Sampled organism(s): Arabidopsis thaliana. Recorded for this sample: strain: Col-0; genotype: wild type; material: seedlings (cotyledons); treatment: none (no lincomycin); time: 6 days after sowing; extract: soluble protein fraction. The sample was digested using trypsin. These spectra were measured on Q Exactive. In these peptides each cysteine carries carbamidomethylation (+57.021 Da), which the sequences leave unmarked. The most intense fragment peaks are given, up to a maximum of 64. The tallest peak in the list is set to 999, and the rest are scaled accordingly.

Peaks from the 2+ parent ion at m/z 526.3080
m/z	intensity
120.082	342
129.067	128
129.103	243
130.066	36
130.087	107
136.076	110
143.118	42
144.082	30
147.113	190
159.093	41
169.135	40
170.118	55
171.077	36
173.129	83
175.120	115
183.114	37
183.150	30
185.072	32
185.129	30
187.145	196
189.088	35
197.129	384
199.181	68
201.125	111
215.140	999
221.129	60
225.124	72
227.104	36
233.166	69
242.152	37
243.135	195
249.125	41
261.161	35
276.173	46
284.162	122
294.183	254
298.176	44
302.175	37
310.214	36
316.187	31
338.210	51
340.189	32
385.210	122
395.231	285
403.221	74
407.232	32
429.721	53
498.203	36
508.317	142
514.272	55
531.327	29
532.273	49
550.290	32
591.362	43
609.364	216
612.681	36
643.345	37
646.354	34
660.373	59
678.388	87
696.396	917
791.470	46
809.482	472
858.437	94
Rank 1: EIISTLTFK [high]
Formula: C49H82N10O15
Calculated mass: 1050.5961 Da
Matched intensity: 71%
Backbone bonds with an ion: 7 of 8
Order not shown by the fragments: E1-I2
Explained peaks:
F immonium: 120.082
y(1)-H2O+: 129.103
y(1)-NH3+: 130.087
y(1)+: 147.113
int(ST-H2O): 171.077
int(IS-CO): 173.129
int(IS-H2O): 183.114
int(ST): 189.088
int(IS): 201.125
a(2)+: 215.140
int(TF-CO): 221.129
b(2)-H2O+: 225.124
b(2)+: 243.135
int(TF): 249.125
y(2)-H2O+: 276.173
int(IST-H2O): 284.162
y(2)+: 294.183
int(TLT-H2O): 298.176
int(IST): 302.175
int(TLT): 316.187
b(3)-H2O+: 338.210
y(6)-NH3++: 340.189
y(3)+: 395.231
int(STLT): 403.221
y(4)+: 508.317
y(5)+: 609.364
y(6)-H2O+: 678.388
y(6)+: 696.396
y(7)-H2O+: 791.470
y(7)+: 809.482